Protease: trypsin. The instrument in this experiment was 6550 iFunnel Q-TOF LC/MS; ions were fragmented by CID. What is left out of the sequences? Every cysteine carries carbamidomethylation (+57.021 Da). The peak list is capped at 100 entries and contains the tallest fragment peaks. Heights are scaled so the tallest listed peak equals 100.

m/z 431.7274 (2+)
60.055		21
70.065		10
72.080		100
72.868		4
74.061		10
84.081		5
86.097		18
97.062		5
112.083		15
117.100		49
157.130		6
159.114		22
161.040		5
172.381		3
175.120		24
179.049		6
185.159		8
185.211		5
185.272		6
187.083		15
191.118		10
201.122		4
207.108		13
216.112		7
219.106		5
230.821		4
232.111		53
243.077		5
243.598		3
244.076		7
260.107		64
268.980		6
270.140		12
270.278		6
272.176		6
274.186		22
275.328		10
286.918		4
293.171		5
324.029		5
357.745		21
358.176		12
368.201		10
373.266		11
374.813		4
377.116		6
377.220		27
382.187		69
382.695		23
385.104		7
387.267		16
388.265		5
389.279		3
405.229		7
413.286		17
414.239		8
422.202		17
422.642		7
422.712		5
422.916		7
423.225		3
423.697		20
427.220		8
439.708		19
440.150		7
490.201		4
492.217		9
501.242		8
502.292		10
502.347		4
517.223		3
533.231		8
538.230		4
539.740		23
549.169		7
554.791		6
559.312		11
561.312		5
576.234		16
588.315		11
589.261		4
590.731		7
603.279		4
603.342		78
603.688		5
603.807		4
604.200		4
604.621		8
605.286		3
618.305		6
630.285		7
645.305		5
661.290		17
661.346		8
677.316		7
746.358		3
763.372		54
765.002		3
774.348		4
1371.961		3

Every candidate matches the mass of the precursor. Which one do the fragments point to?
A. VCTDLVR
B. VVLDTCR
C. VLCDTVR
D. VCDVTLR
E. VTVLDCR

A.

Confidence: firm, 99%
Assigned peaks:
Imm-V: 72.08
Imm-L/I: 86.10
y1: 175.12
a2: 232.11
b2: 260.11
y2: 274.19
y5-H2O(2+): 293.17
y6(2+): 382.19
y3: 387.27
p-H2O(2+): 422.71
y4: 502.29
b5: 589.26
y5: 603.34
y6-NH3: 746.36
y6: 763.37